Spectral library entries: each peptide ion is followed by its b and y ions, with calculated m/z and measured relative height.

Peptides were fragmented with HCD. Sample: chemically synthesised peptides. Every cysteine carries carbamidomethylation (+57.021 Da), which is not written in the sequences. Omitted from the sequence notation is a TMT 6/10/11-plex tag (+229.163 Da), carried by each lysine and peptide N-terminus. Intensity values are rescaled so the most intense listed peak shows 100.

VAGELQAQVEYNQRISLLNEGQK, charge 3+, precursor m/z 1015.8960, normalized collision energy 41
329.24 64 b1
376.28 41 y1
400.28 31 b2
457.30 25 b3
504.33 10 y2
561.36 44 y3
586.34 100 b4
690.40 15 y4
693.92 2 y10^2+
699.42 44 b5
757.95 3 y11^2+
804.44 24 y5
814.97 2 y12^2+
827.48 45 b6
896.50 9 y13^2+
898.52 25 b7
908.48 4 b14^2+
917.53 17 y6
961.02 2 y14^2+
1008.54 5 b16^2+
1010.55 5 y15^2+
1026.58 25 b8
1030.61 7 y7
1074.58 4 y16^2+
1110.10 5 y17^2+
1117.64 17 y8
1125.65 11 b9
1174.13 3 y18^2+
1230.73 11 y9
1254.69 11 b10
1271.68 1 b21^2+
1323.71 4 y21^2+
1359.22 5 y22^2+
1386.83 2 y10
1417.75 3 b11
1628.93 2 y12
1791.99 2 y13

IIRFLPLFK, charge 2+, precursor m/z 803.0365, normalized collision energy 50
343.25 100 b1
376.28 17 y1
456.34 37 b2
485.33 2 b6^2+
523.34 14 y2
575.37 2 y7^2+
612.44 19 b3
636.43 5 y3
733.48 12 y4
759.51 5 b4
846.57 2 y5

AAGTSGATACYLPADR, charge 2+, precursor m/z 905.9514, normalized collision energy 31
175.12 100 y1
301.21 56 b1
372.24 34 b2
429.27 18 b3
458.24 66 y4
530.31 19 b4
571.32 11 y5
617.35 15 b5
734.38 11 y6
745.40 17 b7
846.45 20 b8
894.41 7 y7
917.49 19 b9
965.45 10 y8
1066.50 7 y9
1077.52 16 b10
1194.56 12 y11
1240.58 20 b11
1281.59 11 y12
1353.67 24 b12
1439.66 10 y14
1510.70 9 y15

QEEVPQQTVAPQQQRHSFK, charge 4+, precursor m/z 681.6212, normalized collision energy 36
120.08 2 immonium F
358.23 4 b1
376.28 12 y1
462.26 10 y9^3+
485.94 3 y10^3+
487.27 7 b2
523.34 2 y2
580.33 6 y7^2+
610.38 4 y3
616.31 61 b3
644.36 4 y8^2+
670.37 4 y15^3+
692.89 66 y9^2+
715.38 100 b4
728.40 53 y10^2+
747.44 5 y4
777.94 35 y11^2+
789.42 3 y18^3+
828.46 37 y12^2+
892.49 23 y13^2+
940.49 13 b6
956.52 6 y14^2+
1005.05 6 y15^2+
1068.55 4 b7
1384.76 3 y9

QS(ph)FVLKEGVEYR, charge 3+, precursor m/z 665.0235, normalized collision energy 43
120.08 8 immonium F
175.12 55 y1
338.18 100 y2
358.23 34 b1
467.22 3 y3
525.23 1 b2
555.31 5 y7^2+
566.29 2 y4
611.85 8 y8^2+
621.36 2 b6^2+
623.31 25 y5
661.39 5 y9^2+
685.88 1 b7^2+
714.39 2 b8^2+
734.92 7 y10^2+
752.36 8 y6
771.36 2 b4
828.44 1 b10^2+
1109.62 3 y7
1222.70 3 y8
1321.77 1 y9

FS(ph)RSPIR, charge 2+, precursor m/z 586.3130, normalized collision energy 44
175.12 100 y1
288.20 2 y2
314.70 2 y5^2+
377.24 21 b1
385.26 22 y3
472.29 22 y4
628.39 4 y5

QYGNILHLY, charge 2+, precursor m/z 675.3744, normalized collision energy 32
295.17 3 y2
358.23 4 b1
432.22 13 y3
521.29 3 b2
528.30 55 b7^2+
545.31 2 y4
578.31 2 b3
584.84 11 b8^2+
692.36 34 b4
805.44 56 b5
918.52 100 b6
1055.58 3 b7

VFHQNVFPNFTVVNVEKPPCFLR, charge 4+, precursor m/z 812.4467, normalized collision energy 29
175.12 4 y1
307.19 2 b3^2+
329.24 4 b1
371.22 28 b4^2+
395.21 2 y6^2+
428.24 100 b5^2+
476.31 8 b2
477.77 87 b6^2+
551.31 24 b7^2+
573.84 5 y7^2+
599.83 1 b8^2+
613.37 23 b3
638.36 3 y8^2+
656.85 3 b9^2+
687.89 3 y9^2+
692.35 2 y5
716.06 7 y16^3+
730.39 2 b10^2+
741.42 7 b4
744.91 12 y10^2+
765.08 5 y17^3+
780.91 2 b11^2+
789.41 27 y6
794.45 19 y11^2+
830.45 1 b12^2+
843.98 11 y12^2+
855.47 10 b5
894.51 16 y13^2+
954.54 15 b6
968.04 16 y14^2+
1025.06 13 y15^2+
1073.59 100 y16^2+
1101.60 19 b7
1146.67 8 y7
1147.12 23 y17^2+
1196.66 3 y18^2+
1253.68 2 y19^2+
1275.71 8 y8
1374.78 3 y9
1488.82 8 y10
1587.89 7 y11
1686.96 2 y12
1788.00 1 y13

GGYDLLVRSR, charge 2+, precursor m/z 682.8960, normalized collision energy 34
175.12 27 y1
262.15 16 y2
287.19 7 b1
344.21 7 b2
372.25 3 y6^2+
418.25 1 y3
507.28 8 b3
517.32 2 y4
552.32 11 b8^2+
595.84 9 b9^2+
622.30 100 b4
630.40 3 y5
735.39 45 b5
743.49 18 y6
848.47 34 b6
858.52 1 y7
947.54 12 b7
1078.60 2 y9
1103.64 2 b8